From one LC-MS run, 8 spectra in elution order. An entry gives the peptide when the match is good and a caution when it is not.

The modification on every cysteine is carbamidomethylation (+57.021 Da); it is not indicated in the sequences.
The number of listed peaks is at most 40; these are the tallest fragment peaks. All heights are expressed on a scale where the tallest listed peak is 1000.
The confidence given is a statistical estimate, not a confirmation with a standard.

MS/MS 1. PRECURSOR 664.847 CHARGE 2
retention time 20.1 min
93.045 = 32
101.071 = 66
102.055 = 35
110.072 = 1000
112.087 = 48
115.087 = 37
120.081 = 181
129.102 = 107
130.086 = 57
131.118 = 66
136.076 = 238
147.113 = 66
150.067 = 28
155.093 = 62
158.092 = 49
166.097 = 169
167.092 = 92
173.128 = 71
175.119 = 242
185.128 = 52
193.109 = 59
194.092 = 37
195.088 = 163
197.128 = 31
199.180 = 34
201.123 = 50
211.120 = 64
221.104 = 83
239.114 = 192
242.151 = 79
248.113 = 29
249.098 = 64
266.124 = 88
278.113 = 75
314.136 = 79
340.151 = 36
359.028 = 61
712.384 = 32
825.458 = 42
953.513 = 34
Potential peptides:
1. HTHQLYNFLR | confident
Species: Homo sapiens
Residues the ladder does not order: H1-T2, Y6-L9
Ion assignments: 101.071: imm(Q); 110.072: imm(H); 112.087: imm(R-NH3); 120.081: imm(F); 136.076: imm(Y); 158.092: y1-NH3; 175.119: y1; 211.120: a2; 221.104: b2-H2O; 239.114: b2; 242.151: int(QL); 266.124: int(HQ); 278.113: int(YN); 712.384: y5; 825.458: y6; 953.513: y7

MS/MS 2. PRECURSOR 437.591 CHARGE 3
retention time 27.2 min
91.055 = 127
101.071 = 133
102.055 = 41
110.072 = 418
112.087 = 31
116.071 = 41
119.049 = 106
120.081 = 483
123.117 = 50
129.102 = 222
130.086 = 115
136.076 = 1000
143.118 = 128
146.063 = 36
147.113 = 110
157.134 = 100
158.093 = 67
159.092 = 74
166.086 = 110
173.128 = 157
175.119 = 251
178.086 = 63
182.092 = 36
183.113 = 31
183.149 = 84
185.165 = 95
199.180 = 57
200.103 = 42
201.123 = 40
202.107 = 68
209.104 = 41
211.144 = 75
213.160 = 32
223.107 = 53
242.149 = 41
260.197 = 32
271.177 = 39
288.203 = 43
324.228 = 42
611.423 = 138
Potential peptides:
1. YSIQAHPLLLR | probable
Species: Homo sapiens
Residues the ladder does not order: Y1-H6, P7-L9
Ion assignments: 101.071: imm(Q); 110.072: imm(H); 112.087: imm(R-NH3); 136.076: imm(Y); 158.093: y1-NH3; 173.128: int(SI-CO); 175.119: y1; 183.113: int(SI-H2O); 183.149: int(PL-CO); 200.103: int(QA); 201.123: int(SI); 209.104: int(AH); 211.144: int(PL); 223.107: a2; 242.149: int(IQ); 271.177: y2-NH3; 288.203: y2; 324.228: int(PLL); 611.423: y5

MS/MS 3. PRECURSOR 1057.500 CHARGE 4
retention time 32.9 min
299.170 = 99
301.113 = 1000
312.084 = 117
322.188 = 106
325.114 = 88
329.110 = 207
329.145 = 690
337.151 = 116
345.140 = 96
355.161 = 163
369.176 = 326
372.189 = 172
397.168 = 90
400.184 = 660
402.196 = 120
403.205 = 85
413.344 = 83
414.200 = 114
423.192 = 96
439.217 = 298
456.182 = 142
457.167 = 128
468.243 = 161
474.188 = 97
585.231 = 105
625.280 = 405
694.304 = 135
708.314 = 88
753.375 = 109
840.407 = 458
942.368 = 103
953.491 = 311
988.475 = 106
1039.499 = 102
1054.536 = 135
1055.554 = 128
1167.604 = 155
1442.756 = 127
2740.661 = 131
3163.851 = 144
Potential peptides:
1. VDNALQSGNSQESVTEQDSKDSTYSLSSTLTLSKADYEK via the M+1 peak | likely
Ion assignments: 299.170: int(NAL); 301.113: int(DNA); 329.145: b3; 345.140: int(SQE); 372.189: a4; 400.184: b4; 402.196: int(SKAD); 414.200: int(DNAL); 439.217: y3; 468.243: y8-H2O 2+; 625.280: y5; 753.375: y6; 840.407: y7; 953.491: y8; 1054.536: y9

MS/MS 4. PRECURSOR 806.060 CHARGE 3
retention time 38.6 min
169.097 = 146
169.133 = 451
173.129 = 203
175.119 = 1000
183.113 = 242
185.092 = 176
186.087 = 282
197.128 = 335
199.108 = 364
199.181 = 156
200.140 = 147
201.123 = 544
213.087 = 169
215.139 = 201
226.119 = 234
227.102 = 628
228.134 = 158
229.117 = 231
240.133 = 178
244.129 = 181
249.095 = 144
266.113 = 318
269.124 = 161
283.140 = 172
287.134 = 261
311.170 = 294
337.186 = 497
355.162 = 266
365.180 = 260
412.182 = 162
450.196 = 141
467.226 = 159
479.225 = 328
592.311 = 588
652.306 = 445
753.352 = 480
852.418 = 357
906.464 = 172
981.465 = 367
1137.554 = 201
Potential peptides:
1. QGPVNLLSDPEQ[Deamidated]GVEVTGQYER | possible
2. QGPVN[Deamidated]LLSDPEQGVEVTGQYER | unlikely
3. QGPVNLLSDPEQGVEVTGQYER via the M+1 peak | unlikely
4. Q[Deamidated]GPVNLLSDPEQGVEVTGQYER | unlikely
Species: Homo sapiens
Ion assignments for the first candidate: 169.133: int(PV-CO); 173.129: int(LS-CO); 175.119: y1; 183.113: int(LS-H2O); 185.092: int(DP-CO); 186.087: b2; 197.128: int(PV); 199.108: int(PE-CO); 200.140: int(NL-CO); 201.123: int(LS); 213.087: int(DP); 227.102: int(PE); 228.134: int(NL); 229.117: int(VE); 266.113: b3-NH3; 283.140: b3; 287.134: y2-NH3; 311.170: int(PVN); 365.180: b4-NH3; 450.196: y3-NH3; 467.226: y3; 479.225: b5-NH3; 592.311: b6-NH3; 652.306: y5; 753.352: y6; 852.418: y7; 906.464: b9-H2O; 981.465: y8; 1137.554: y10

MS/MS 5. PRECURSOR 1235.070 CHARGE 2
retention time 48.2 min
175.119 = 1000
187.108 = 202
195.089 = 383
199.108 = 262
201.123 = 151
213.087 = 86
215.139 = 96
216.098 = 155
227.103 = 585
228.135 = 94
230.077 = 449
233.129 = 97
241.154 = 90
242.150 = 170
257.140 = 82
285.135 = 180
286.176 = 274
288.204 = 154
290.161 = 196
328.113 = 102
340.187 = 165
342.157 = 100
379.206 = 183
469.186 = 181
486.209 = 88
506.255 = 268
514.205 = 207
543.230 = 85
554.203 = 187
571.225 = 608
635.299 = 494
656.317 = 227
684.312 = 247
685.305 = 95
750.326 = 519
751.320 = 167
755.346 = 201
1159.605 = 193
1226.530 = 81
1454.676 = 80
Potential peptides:
1. DNFHGLAIFLDTYPN[Deamidated]DETTER | probable
Species: Homo sapiens
Residues the ladder does not order: D1-N2, F3-H4, I8-N15, T18-E20
Ion assignments: 175.119: y1; 195.089: int(HG); 213.087: int(PN[Deamidated]); 230.077: b2; 242.150: int(GLA); 257.140: int(FH-CO); 285.135: int(FH); 328.113: int(PN[Deamidated]D); 342.157: int(FHG); 379.206: int(HGLA); 486.209: a4; 506.255: y4; 514.205: b4; 543.230: a5; 554.203: b5-NH3; 571.225: b5; 635.299: y5; 656.317: a6; 684.312: b6; 750.326: y6; 755.346: b7

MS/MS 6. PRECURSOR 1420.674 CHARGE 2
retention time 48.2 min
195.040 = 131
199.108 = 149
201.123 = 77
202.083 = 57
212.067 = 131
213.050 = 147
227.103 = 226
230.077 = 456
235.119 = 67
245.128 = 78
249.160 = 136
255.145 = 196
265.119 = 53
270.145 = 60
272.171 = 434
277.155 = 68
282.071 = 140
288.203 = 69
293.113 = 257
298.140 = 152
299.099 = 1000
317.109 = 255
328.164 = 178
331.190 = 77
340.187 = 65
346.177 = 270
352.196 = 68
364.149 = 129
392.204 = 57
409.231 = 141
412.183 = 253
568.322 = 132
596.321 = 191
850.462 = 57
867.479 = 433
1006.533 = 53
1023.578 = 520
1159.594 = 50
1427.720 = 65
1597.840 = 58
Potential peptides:
1. NDSIYEASSLYGISAMDGVPFTLHPR | probable
Species: Homo sapiens
Residues the ladder does not order: N1-D2, I4-Y11, G12-I13, S14-D17, G18-V19, P20-L23, P25-R26
Ion assignments: 201.123: int(SI); 202.083: a2; 212.067: b2-H2O; 213.050: b2-NH3; 230.077: b2; 235.119: int(HP); 245.128: int(PF); 249.160: int(IY-CO); 255.145: y2-NH3; 265.119: int(YE-CO); 272.171: y2; 277.155: int(IY); 293.113: int(YE); 299.099: b3-H2O; 317.109: b3; 328.164: int(PFT-H2O); 346.177: int(PFT); 352.196: int(TLH); 364.149: int(YEA); 392.204: y3-NH3; 409.231: y3; 412.183: b4-H2O; 596.321: int(PFTLH); 850.462: y7-NH3; 867.479: y7; 1006.533: y9-NH3; 1023.578: y9; 1427.720: y13; 1597.840: y15

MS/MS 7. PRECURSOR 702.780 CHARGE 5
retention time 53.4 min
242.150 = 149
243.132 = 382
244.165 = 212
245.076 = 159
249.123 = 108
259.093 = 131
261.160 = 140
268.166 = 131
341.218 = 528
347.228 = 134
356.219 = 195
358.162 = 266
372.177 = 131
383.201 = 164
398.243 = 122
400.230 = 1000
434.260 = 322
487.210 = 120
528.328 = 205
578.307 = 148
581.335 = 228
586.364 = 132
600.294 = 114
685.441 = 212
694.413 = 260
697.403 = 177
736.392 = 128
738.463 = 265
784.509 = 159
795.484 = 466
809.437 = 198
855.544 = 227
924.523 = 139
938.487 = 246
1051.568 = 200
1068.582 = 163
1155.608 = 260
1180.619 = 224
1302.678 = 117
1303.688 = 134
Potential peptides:
1. AAVPIVN[Deamidated]LKDELLFPSWEALFSGSEGPLKPGAR | likely
2. AAVPIVNLKDELLFPSWEALFSGSEGPLKPGAR via the M+1 peak | unlikely
Species: Homo sapiens
Ion assignments for the first candidate: 242.150: b3; 268.166: int(AVP); 356.219: int(ELL); 358.162: int(DEL); 383.201: y4-NH3; 398.243: y8 2+; 400.230: y4; 528.328: y5; 578.307: y12 2+; 738.463: y7; 795.484: y8; 924.523: y9; 1051.568: y11-NH3; 1068.582: y11; 1155.608: y12; 1302.678: y13; 1303.688: y13 isotope

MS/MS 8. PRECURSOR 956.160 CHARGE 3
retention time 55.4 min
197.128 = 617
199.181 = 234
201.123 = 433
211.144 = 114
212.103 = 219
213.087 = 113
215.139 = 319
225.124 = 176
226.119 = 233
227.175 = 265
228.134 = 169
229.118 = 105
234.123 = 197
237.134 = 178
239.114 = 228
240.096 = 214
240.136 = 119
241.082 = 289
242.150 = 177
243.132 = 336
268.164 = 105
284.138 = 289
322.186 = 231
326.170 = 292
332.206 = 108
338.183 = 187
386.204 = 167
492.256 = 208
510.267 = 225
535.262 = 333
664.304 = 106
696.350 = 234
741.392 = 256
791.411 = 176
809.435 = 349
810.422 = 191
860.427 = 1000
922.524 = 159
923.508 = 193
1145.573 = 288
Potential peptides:
1. SIHTAWLILEELGQEWVPVESSWR via the M+1 peak | probable
Species: Homo sapiens
Residues the ladder does not order: S1-I2, T4-A5, L9-E15, W16-V17, P18-V19, S21-R24
Ion assignments: 201.123: b2; 326.170: int(PVE); 338.183: b3; 492.256: b5-H2O; 510.267: b5; 535.262: y4; 664.304: y5; 696.350: b6; 809.435: b7; 860.427: y7; 922.524: b8; 1145.573: y9

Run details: Sampled organism(s): Homo sapiens. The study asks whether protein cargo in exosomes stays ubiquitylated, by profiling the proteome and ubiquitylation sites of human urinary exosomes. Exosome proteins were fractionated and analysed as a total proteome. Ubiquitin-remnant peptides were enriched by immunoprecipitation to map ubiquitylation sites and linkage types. Sample conditions: material: urinary exosomes. The peptides come from proteins digested with trypsin. How were the ions fragmented? By HCD.